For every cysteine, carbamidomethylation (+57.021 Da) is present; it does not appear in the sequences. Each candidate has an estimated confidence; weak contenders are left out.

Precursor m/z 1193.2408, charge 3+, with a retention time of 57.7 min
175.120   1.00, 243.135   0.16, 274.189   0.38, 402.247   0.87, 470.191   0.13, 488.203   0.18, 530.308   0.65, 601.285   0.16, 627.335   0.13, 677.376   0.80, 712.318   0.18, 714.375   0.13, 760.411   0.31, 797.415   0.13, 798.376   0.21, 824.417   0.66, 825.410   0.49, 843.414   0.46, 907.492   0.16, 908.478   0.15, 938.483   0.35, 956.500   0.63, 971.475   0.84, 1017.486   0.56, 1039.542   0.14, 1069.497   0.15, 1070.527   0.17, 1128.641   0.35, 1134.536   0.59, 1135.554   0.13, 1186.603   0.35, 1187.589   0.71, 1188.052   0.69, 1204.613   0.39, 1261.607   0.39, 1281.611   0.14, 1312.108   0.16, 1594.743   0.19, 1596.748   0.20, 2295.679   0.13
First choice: LELSDGDLLTFGPEGPPGTSPSEFYFM[+15.9949]FQQVR [confident, 99%]
Theoretical neutral mass: 3576.6759 Da
Mass error: +6.9 ppm
Intensity explained: 69%
Cleavages seen: 15 of 31
Measured neutral mass: 3576.701 Da
Peak identities:
175.120   1.00 y1, 243.135   0.16 b2, 274.189   0.38 y2, 402.247   0.87 y3, 470.191   0.13 ?, 488.203   0.18 ?, 530.308   0.65 y4, 601.285   0.16 ?, 627.335   0.13 ?, 677.376   0.80 y5, 712.318   0.18 b7-H2O, 714.375   0.13 ?, 760.411   0.31 y6-CH4SO, 797.415   0.13 ?, 798.376   0.21 ?, 824.417   0.66 y6, 825.410   0.49 b8-H2O, 843.414   0.46 b8, 907.492   0.16 ?, 908.478   0.15 ?, 938.483   0.35 b9-H2O, 956.500   0.63 b9, 971.475   0.84 y7, 1017.486   0.56 y17++, 1039.542   0.14 b10-H2O, 1069.497   0.15 ?, 1070.527   0.17 ?, 1128.641   0.35 ?, 1134.536   0.59 y8, 1135.554   0.13 ?, 1186.603   0.35 b11-H2O, 1187.589   0.71 ?, 1188.052   0.69 ?, 1204.613   0.39 b11, 1261.607   0.39 ?, 1281.611   0.14 y9, 1312.108   0.16 ?, 1594.743   0.19 y12, 1596.748   0.20 ?, 2295.679   0.13 ?

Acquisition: Source species: Homo sapiens. The protein sample was treated with trypsin for digestion. The method of fragmentation was HCD.